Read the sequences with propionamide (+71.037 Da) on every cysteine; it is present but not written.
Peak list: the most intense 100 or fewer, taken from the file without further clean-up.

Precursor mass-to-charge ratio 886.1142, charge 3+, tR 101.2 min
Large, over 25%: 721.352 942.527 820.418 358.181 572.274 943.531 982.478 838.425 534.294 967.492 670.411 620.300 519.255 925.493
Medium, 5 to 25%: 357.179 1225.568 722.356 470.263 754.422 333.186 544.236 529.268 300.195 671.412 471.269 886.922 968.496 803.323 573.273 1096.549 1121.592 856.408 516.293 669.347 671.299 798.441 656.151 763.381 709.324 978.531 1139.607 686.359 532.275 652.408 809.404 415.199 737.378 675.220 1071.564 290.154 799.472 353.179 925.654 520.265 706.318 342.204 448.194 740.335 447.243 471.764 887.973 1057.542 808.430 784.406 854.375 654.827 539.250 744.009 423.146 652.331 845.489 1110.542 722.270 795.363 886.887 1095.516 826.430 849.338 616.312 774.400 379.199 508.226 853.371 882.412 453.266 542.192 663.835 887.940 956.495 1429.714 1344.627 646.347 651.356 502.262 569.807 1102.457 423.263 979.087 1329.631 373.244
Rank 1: LSSIVGLEEEAQSFAQFVTTGESAR
ID confidence: probable, 90%
Alternatives: none close
Chemical formula: C115H182N30O42 | Calculated monoisotopic mass: 2655.3028 Da | Precursor error: +6.8 ppm | Share of listed intensity explained: 21% | Backbone bonds with an ion: 9 of 24 | Protein match: Nesprin-1 (SYNE1, Q8NF91)
Fragment ions:
333.186: y3
519.255: y5
620.300: y6
721.352: y7
820.418: y8
967.492: y9
670.411: b7
799.472: b8
1057.542: b10
856.408: y16-NH3++
652.408: b7-H2O
671.412: b7 isotope
722.356: y7 isotope
968.496: y9 isotope

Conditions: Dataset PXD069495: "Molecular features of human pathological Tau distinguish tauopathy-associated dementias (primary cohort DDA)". This sample is of Homo sapiens origin. Recorded for this sample: material: cerebral cortex; clinical group: Alzheimer disease; extract: sarkosyl-insoluble fraction. Proteolysis: trypsin. Data acquired on timsTOF Pro.